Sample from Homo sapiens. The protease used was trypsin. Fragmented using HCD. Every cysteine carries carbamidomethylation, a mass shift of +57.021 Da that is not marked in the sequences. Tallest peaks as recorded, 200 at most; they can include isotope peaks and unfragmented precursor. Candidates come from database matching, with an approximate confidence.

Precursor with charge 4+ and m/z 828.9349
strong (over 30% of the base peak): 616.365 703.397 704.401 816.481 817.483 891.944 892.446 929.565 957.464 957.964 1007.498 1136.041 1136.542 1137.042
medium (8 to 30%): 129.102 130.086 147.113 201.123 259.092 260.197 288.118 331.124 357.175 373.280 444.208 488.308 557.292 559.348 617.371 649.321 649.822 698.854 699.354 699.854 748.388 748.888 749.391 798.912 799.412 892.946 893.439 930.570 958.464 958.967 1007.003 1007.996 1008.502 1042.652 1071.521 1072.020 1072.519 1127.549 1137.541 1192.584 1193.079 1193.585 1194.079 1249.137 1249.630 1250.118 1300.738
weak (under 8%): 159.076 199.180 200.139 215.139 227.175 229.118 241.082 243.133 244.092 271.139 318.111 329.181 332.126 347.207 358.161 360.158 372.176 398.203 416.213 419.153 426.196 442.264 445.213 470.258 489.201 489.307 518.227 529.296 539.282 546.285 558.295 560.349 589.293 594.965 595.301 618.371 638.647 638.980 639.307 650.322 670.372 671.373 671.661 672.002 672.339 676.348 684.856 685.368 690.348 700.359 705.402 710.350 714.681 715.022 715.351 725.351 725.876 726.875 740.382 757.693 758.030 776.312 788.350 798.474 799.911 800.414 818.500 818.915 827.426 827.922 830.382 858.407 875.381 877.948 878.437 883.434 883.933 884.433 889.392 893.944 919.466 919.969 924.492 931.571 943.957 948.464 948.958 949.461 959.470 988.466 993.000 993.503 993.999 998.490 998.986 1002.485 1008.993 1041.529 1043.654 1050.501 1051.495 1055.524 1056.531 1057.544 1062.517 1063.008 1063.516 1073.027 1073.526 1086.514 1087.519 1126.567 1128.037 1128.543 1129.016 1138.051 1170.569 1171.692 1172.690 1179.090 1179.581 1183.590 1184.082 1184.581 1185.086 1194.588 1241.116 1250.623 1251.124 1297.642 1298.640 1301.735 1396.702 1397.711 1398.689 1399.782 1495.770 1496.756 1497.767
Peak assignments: 129.10 is y1-H2O, 130.09 is y1-NH3, 147.11 is y1, 159.08 is TG internal, 199.18 is LI-CO internal, 200.14 is b2, 201.12 is VT internal, 215.14 is TI internal, 227.18 is LI internal, 229.12 is VE internal, 241.08 is EE-H2O internal, 243.13 is EL internal, 244.09 is GAD internal, 259.09 is EE internal, 260.20 is y2, 271.14 is b7³⁺, 288.12 is TGE internal, 318.11 is GEM internal, 329.18 is LSGA internal, 331.12 is SGAD internal, 332.13 is SGAD internal+i, 347.21 is b3, 357.18 is GADI internal, 358.16 is VEE internal, 360.16 is EMV internal, 372.18 is EEL internal, 373.28 is y3, 488.31 is y4, 489.20 is EMVE internal, 489.31 is y4+i, 559.35 is y5, 560.35 is y5+i, 594.97 is b17³⁺, 595.30 is b17³⁺+i, 616.37 is y6, 617.37 is y6+i, 618.37 is y6+2i, 638.65 is b18³⁺, 638.98 is b18³⁺+i, 649.32 is b12²⁺, 649.82 is b12²⁺+i, 650.32 is b12²⁺+2i, 671.66 is b19³⁺, 672.00 is b19³⁺+i, 672.34 is b19³⁺+2i, 690.35 is b13-NH3²⁺, 698.85 is b13²⁺, 699.35 is b13²⁺+i, 699.85 is b13²⁺+2i, 700.36 is b13²⁺+3i, 703.40 is y7, 704.40 is y7+i, 705.40 is y7+2i, 714.68 is b20³⁺, 748.39 is b14²⁺, 748.89 is b14²⁺+i, 749.39 is b14²⁺+2i, 757.69 is b21³⁺, 758.03 is b21³⁺+i, 798.47 is y8-H2O, 798.91 is b15²⁺, 799.41 is b15²⁺+i, 799.91 is b15²⁺+2i, 800.41 is b15²⁺+3i, 816.48 is y8, 817.48 is y8+i, 818.92 is b16-NH3²⁺, 883.43 is b17-NH3²⁺, 883.93 is b17-NH3²⁺+i, 884.43 is b17-NH3²⁺+2i, 891.94 is b17²⁺, 892.45 is b17²⁺+i, 892.95 is b17²⁺+2i, 924.49 is b8, 929.57 is y9, 930.57 is y9+i, 931.57 is y9+2i, 948.46 is b18-H2O²⁺, 948.96 is b18-H2O²⁺+i, 949.46 is b18-H2O²⁺+2i, 957.46 is b18²⁺, 957.96 is b18²⁺+i, 958.46 is b18²⁺+2i, 958.97 is b18²⁺+3i, 998.49 is b19-NH3²⁺, 998.99 is b19-NH3²⁺+i, 1007.00 is b19²⁺, 1007.50 is b19²⁺+i, 1008.00 is b19²⁺+2i, 1008.50 is b19²⁺+3i, 1042.65 is y10, 1043.65 is y10+i, 1055.52 is b9, 1056.53 is b9+i, 1062.52 is b20-H2O²⁺, 1071.52 is b20²⁺, 1072.02 is b20²⁺+i, 1072.52 is b20²⁺+2i, 1073.03 is b20²⁺+3i, 1126.57 is b10, 1136.04 is b21²⁺, 1136.54 is b21²⁺+i, 1137.04 is b21²⁺+2i, 1137.54 is b21²⁺+3i, 1171.69 is y11, 1172.69 is y11+i, 1183.59 is b11, 1192.58 is b22²⁺, 1193.08 is b22²⁺+i, 1193.59 is b22²⁺+2i, 1194.08 is b22²⁺+3i, 1297.64 is b12, 1298.64 is b12+i, 1300.74 is y12, 1301.74 is y12+i, 1396.70 is b13, 1397.71 is b13+i, 1495.77 is b14
Call: AKFPEHTIMAGNVVTGEMVEELILSGADIIK
Assignment confidence: 99%
Molecular formula: C147H242N36O46S2 | Monoisotopic mass: 3311.7145 Da | Precursor error: -1.2 ppm | Share of listed intensity explained: 83% | Bond coverage: 25 of 30 | Source protein: GMP reductase 1 (GMPR, P36959) | Location: 147-177 | Protein's organism: Homo sapiens | Observed mass: 3311.710 Da | Residues the ladder does not order: A1-K2, P4-T7, G16-E17